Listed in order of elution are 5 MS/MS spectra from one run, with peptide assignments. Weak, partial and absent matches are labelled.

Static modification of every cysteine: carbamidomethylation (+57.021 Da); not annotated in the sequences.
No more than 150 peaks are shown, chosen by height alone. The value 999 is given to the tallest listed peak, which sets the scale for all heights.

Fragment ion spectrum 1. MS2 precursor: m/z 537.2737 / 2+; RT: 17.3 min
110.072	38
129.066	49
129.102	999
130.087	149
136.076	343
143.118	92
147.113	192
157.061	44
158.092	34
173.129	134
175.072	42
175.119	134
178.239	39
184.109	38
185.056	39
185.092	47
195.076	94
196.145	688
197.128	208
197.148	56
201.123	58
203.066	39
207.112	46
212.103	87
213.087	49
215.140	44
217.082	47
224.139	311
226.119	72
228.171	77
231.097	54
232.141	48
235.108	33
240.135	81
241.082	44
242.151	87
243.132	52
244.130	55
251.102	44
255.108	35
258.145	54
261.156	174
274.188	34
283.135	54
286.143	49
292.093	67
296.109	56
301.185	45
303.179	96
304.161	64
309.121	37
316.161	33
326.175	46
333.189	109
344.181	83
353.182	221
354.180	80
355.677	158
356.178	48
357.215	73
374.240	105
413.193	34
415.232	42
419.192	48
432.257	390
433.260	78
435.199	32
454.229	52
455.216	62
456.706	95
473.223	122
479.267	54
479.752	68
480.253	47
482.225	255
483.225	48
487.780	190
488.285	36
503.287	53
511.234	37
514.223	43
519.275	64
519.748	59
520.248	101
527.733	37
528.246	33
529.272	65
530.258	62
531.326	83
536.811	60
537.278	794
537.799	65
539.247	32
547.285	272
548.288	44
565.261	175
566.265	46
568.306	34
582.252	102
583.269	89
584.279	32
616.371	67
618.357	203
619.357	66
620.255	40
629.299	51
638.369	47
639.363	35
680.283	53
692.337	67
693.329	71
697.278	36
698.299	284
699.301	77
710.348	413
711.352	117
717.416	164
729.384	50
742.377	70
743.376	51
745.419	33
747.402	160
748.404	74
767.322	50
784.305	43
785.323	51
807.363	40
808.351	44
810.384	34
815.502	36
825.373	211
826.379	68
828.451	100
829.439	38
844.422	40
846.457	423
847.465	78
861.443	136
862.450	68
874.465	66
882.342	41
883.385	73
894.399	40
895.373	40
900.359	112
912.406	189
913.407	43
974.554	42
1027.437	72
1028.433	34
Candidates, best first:
  NPNESVVTGR picked at isotope +1, 90%
Theoretical neutral mass: 1071.5309 Da
Neutral mass: 1072.533 Da (M+1 peak)
Labelled peaks: 432.257: y4; 618.357: y6; 747.402: y7; 861.443: y8; 175.119: y1; 333.189: y3; 195.076: b2-NH3; 212.103: b2; 531.326: y5; 433.260: y4 isotope; 748.404: y7 isotope; 479.752: y9++; 862.450: y8 isotope; 619.357: y6 isotope; 729.384: y7-H2O; 232.141: y2; 480.253: y9++ isotope; 415.232: y4-NH3; 844.422: y8-NH3; 184.109: a2; 309.121: b3-NH3; 158.092: y1-NH3; 316.161: y3-NH3

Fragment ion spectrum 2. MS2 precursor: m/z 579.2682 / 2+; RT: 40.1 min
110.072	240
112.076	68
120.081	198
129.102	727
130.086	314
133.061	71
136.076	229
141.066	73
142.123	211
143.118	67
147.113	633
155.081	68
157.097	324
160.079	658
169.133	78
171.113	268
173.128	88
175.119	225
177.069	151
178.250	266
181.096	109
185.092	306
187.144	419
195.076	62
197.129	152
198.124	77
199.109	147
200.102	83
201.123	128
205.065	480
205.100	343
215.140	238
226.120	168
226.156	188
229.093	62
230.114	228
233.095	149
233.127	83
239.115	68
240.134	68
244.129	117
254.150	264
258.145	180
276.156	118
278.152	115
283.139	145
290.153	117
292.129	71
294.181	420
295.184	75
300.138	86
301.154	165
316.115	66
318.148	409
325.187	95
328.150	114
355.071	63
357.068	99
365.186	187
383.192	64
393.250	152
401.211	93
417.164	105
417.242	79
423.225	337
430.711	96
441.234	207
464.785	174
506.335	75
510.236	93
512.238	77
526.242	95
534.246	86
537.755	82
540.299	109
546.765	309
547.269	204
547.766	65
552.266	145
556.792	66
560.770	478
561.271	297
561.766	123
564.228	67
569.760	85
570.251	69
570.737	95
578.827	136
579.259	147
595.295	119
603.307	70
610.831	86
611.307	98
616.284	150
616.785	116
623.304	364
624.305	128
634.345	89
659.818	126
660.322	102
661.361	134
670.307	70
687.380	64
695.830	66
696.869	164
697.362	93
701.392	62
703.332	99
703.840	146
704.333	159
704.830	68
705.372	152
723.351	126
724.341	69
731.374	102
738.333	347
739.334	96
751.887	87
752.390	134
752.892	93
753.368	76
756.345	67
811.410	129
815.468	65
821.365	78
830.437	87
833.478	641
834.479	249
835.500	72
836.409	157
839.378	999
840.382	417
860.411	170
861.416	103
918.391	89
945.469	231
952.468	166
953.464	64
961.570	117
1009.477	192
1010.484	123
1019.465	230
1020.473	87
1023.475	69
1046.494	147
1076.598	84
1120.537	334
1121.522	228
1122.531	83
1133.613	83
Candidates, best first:
  M[+15.9949]GLTDAEFEK picked at isotope +1, 99%
Theoretical neutral mass: 1155.5118 Da
Neutral mass: 1156.522 Da (M+1 peak)
Labelled peaks: 839.378: y7; 129.102: y1-H2O; 147.113: y1; 205.065: b2; 840.382: y7 isotope; 318.148: b3; 623.304: y5; 738.333: y6; 423.225: y3; 130.086: y1-NH3; 546.765: precursor-CH4SO++; 254.150: b3-CH4SO; 547.269: precursor-CH4SO++ isotope; 120.081: immonium F; 1009.477: y9; 258.145: y2-H2O; 952.468: y8; 177.069: a2; 552.266: y4; 624.305: y5 isotope; 1010.484: y9 isotope; 276.156: y2; 290.153: a3; 417.164: internal-TDAE; 739.334: y6 isotope; 300.138: b3-H2O; 569.760: precursor-H2O++; 821.365: y7-H2O; 141.066: b2-CH4SO; 670.307: b7-CH4SO; 570.251: precursor-NH3++; 316.115: internal-DAE; 547.766: precursor-CH4SO++ 2nd isotope; 953.464: y8 isotope

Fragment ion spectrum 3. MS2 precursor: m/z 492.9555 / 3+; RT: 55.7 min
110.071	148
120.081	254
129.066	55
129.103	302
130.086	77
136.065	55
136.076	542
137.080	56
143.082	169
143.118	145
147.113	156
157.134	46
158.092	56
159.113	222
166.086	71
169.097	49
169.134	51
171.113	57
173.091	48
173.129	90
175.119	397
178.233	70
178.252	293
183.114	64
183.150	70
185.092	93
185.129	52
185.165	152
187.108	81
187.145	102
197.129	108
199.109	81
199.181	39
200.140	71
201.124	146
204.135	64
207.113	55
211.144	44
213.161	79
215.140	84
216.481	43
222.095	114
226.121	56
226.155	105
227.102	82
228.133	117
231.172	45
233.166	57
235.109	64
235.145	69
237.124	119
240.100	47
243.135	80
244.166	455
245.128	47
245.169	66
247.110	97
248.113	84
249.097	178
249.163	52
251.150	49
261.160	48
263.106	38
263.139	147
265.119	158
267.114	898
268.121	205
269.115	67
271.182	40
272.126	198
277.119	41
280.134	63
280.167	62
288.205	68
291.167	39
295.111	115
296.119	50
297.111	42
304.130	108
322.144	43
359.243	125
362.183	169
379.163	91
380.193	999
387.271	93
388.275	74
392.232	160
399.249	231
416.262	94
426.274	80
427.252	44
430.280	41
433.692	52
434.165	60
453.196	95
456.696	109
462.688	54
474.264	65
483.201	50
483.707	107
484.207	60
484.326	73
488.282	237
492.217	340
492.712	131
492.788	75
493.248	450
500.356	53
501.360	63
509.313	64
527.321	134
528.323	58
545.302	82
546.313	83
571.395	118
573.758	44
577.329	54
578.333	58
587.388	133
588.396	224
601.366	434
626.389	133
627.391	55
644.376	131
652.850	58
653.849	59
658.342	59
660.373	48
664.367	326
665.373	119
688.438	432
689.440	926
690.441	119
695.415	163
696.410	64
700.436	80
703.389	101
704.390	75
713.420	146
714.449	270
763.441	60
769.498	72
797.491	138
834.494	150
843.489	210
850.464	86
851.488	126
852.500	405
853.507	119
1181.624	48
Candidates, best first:
  KPTVTVSVSSFVPK picked at isotope +1, 90%
Theoretical neutral mass: 1474.8395 Da
Neutral mass: 1475.845 Da (M+1 peak)
Labelled peaks: 244.166: y2; 664.367: y6; 129.103: y1-H2O; 120.081: immonium F; 695.415: b7-H2O; 147.113: y1; 713.420: b7; 527.321: b5; 626.389: b6; 665.373: y6 isotope; 226.155: b2; 850.464: y8; 426.274: b4; 130.086: y1-NH3; 245.169: y2 isotope; 509.313: b5-H2O; 280.167: y5-H2O++; 763.441: y7; 578.333: y5 isotope; 528.323: b5 isotope; 627.391: b6 isotope; 577.329: y5

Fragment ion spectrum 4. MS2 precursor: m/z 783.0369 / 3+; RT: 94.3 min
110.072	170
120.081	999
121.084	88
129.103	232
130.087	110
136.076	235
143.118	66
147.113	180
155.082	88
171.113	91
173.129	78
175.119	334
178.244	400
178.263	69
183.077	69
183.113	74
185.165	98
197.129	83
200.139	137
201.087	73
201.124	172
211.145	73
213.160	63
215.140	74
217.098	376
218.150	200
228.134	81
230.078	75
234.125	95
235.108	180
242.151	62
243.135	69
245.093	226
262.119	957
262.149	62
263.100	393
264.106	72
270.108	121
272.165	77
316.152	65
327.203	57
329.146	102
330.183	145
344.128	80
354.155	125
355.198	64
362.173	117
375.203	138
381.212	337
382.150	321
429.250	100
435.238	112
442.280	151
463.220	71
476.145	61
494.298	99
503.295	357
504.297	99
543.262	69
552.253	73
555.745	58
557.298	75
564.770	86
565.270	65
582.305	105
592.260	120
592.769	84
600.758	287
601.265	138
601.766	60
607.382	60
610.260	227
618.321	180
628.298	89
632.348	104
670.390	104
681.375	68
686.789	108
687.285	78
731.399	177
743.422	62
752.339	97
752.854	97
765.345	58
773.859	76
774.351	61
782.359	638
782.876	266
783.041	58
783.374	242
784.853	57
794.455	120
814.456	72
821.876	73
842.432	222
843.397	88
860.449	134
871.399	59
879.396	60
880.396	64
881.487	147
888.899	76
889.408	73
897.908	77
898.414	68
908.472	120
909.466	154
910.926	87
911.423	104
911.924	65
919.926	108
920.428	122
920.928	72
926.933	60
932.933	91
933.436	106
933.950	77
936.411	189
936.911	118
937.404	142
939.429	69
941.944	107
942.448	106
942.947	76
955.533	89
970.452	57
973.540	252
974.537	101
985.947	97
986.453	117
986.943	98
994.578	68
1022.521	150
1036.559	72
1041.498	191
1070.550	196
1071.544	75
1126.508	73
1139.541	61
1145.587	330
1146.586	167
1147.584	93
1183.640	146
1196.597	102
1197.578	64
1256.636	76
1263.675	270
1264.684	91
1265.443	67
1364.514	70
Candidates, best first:
  FNIVNDMDEACKDADIIYAK picked at isotope +2, 99%
Theoretical neutral mass: 2344.0715 Da
Neutral mass: 2346.089 Da (M+2 peak)
Labelled peaks: 120.081: immonium F; 262.119: b2; 782.359: precursor+++; 381.212: y3; 136.076: immonium Y; 129.103: y1-H2O; 245.093: b2-NH3; 218.150: y2; 936.411: y16++; 147.113: y1; 201.124: y2-NH3; 375.203: b3; 200.139: y2-H2O; 908.472: y8; 936.911: y16++ isotope; 986.453: y17++ isotope; 130.087: y1-NH3; 329.146: internal-VND; 1196.597: y10; 494.298: y4; 985.947: y17++; 234.125: a2; 121.084: immonium F isotope; 821.876: y14++; 1036.559: y9; 476.145: internal-NDMD; 607.382: y5; 879.396: y15++; 327.203: internal-NIV

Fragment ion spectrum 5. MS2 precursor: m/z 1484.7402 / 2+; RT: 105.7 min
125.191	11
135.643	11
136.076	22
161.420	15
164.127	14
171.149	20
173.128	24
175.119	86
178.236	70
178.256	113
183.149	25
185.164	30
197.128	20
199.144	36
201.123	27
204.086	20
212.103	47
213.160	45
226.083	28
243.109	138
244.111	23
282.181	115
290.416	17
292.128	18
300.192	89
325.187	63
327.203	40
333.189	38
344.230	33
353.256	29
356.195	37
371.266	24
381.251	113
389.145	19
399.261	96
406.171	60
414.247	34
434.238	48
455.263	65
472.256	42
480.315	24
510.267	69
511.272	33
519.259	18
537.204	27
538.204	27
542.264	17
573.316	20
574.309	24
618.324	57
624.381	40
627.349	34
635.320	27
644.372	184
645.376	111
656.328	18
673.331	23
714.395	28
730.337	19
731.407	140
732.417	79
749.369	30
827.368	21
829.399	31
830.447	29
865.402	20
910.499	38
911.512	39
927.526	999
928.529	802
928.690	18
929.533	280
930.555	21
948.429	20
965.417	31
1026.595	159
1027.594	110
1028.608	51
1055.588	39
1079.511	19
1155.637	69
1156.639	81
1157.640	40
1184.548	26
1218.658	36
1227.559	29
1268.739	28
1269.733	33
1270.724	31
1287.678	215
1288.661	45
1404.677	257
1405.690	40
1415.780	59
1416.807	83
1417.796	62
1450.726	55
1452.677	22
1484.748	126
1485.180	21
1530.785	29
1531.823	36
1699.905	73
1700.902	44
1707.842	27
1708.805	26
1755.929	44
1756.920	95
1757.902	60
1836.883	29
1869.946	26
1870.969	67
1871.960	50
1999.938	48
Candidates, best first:
  VINQYMDTMNGPADFLEVPVSPITGTR picked at isotope +3, 60%
  VINQYMDTMN[+0.9840]GPADFLEVPVSPITGTR picked at isotope +2, 40%
Neutral mass: 2967.466 Da (M+3 peak)
Labelled peaks, assuming the first: 927.526: y9; 928.529: y9 isotope; 929.533: y9 2nd isotope; 644.372: y6; 1026.595: y10; 731.407: y7; 243.109: internal-NQ; 645.376: y6 isotope; 1027.594: y10 isotope; 1756.920: y17 isotope; 175.119: y1; 1156.639: y11 isotope; 1155.637: y11; 455.263: b4; 406.171: internal-NQY; 1415.780: y13; 618.324: b5; 434.238: y4; 213.160: b2; 1755.929: y17; 327.203: b3; 1157.640: y11 2nd isotope; 910.499: y9-NH3; 333.189: y3; 356.195: internal-INQ; 627.349: y6-NH3; 185.164: a2; 749.369: b6; 244.111: internal-NQ isotope; 136.076: immonium Y; 197.128: internal-VP; 519.259: internal-INQY; 292.128: internal-QY

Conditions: Sample: Moorella thermoacetica ATCC 39073. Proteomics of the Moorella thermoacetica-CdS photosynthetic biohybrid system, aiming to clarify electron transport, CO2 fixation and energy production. Sample conditions: strain: ATCC 39073. Protease used: trypsin. How were the spectra acquired? On Orbitrap Fusion Lumos, using HCD.